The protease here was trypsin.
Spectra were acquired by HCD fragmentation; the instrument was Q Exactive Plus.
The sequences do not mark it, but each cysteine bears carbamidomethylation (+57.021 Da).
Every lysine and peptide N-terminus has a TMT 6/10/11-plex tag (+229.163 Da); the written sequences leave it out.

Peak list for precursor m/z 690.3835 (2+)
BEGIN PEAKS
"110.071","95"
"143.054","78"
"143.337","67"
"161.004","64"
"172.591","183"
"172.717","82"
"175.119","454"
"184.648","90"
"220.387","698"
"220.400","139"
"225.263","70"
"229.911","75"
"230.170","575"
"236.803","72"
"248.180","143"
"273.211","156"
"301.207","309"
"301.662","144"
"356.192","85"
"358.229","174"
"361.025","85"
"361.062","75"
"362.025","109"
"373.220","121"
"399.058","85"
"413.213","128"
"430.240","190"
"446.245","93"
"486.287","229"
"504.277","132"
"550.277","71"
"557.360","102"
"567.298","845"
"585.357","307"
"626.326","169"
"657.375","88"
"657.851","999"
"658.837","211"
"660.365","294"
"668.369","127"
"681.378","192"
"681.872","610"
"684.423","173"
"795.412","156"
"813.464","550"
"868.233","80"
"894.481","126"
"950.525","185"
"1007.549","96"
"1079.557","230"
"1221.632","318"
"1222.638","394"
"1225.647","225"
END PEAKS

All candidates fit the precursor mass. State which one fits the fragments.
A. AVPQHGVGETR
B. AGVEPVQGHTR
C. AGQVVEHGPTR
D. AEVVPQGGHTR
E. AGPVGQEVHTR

(C)
Matches among the b and y ions: 3 for A, 4 for B, 16 for C, 4 for D and 4 for E.

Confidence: 0.99
Annotation:
mz,ion
110.07,H immonium
175.12,y1
230.17,cleaved tag
273.21,a1
301.21,b1
356.19,y3-NH3
358.23,b2
373.22,y3
413.21,y4-NH3
430.24,y4
486.29,b3
504.28,b8²⁺
550.28,y5-NH3
557.36,a4
567.30,y5
585.36,b4
681.38,precursor-H2O²⁺
681.87,precursor-NH3²⁺
684.42,b5
795.41,y7
813.46,b6
894.48,y8
950.53,b7
1007.55,b8
1079.56,y10